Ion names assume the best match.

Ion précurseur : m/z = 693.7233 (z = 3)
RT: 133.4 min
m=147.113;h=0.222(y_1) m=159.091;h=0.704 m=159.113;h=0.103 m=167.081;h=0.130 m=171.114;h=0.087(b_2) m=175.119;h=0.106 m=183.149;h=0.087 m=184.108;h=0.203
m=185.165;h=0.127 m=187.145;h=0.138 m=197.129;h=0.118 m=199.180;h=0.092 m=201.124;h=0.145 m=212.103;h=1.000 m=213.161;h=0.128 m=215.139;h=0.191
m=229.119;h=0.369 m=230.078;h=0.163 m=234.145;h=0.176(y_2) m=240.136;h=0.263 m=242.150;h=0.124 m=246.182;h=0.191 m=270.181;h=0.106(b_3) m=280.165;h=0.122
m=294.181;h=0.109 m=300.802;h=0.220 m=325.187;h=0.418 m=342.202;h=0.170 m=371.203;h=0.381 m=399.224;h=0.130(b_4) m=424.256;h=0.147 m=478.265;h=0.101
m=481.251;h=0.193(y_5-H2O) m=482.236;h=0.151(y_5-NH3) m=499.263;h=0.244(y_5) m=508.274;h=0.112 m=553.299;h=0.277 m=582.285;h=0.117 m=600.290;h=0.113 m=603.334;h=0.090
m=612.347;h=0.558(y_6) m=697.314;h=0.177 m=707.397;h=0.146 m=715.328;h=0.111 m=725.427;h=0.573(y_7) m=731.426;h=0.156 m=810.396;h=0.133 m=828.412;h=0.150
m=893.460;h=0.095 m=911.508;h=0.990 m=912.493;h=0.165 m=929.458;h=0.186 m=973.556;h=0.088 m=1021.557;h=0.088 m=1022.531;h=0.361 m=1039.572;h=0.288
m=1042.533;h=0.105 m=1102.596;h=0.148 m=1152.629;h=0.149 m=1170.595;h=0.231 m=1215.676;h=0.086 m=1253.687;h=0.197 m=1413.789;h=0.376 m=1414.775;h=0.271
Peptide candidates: {"AVVEDDLRLLVMLLAHGSK": "98%"}
Modifications: none | Error: -3.7 ppm | Order not shown by the fragments: A1-V2, D5-M12, A15-G17

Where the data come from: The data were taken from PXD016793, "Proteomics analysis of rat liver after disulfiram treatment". The material is from Rattus norvegicus. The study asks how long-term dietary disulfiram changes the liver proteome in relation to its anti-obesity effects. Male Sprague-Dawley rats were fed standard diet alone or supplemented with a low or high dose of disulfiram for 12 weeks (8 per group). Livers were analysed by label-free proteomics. Sample details: strain: Sprague-Dawley; material: liver; treatment: none (standard diet alone); dose: 0 mg/kg body weight; medium: standard diet; time: 12 weeks. Digestion protease: trypsin. The measurements used Q Exactive as the mass spectrometer and HCD for fragmentation.